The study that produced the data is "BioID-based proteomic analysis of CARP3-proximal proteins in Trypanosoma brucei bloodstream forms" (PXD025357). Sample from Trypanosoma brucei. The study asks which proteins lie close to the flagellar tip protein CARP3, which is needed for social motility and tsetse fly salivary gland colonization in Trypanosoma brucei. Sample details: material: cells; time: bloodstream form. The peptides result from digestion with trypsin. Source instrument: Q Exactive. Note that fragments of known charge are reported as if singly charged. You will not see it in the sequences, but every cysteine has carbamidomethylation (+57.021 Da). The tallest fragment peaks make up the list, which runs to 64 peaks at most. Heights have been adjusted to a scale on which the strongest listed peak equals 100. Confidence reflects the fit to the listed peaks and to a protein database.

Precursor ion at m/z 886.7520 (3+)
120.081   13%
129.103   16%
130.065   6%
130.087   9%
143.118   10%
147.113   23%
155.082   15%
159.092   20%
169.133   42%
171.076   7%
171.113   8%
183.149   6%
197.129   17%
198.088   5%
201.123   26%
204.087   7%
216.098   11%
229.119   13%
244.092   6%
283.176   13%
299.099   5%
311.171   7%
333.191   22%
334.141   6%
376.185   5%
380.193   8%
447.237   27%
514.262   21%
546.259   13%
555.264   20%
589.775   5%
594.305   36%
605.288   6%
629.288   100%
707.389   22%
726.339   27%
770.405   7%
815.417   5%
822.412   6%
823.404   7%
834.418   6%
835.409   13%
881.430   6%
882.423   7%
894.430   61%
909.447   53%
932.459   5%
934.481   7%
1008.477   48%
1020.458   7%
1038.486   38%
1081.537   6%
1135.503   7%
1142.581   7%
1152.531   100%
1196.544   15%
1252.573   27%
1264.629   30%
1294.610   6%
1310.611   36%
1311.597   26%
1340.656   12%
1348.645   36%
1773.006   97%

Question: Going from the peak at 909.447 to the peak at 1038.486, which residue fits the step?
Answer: gap=129.039; residue=glutamate (E); residue mass=129.043

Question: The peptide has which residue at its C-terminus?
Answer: Lysine, K.

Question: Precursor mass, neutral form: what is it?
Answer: First m/z − 1.00728, then × 3: 2657.234 Da.

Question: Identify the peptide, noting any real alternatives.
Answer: DLERDPPANTSGGPVNESDLFNWK (prob. 0.99)

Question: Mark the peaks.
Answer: 120.08 imm(F); 129.10 y(1)-18; 130.09 y(1)-17; 147.11 y(1); 155.08 internal GP; 159.09 imm(W); 169.13 internal PV-28; 197.13 internal PV; 198.09 internal NT-18; 201.12 a(2); 216.10 internal NT; 229.12 b(2); 244.09 internal NE; 311.17 internal PVN; 333.19 y(2); 376.19 internal DLF; 380.19 internal PPAN; 447.24 y(3); 514.26 b(4); 546.26 b(10)-18^2; 555.26 b(10)^2; 589.78 b(11)-18^2; 594.31 y(4); 629.29 b(5); 707.39 y(5); 726.34 b(6); 822.41 y(6); 823.40 b(7); 894.43 b(8); 909.45 y(7); 1008.48 b(9); 1038.49 y(8); 1135.50 y(9)-17; 1152.53 y(9); 1196.54 b(11); 1310.61 b(13); 1348.65 y(11)

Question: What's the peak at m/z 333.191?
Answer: The ion y(2) accounts for m/z 333.191: the last 2 residues (WK), charge 1+.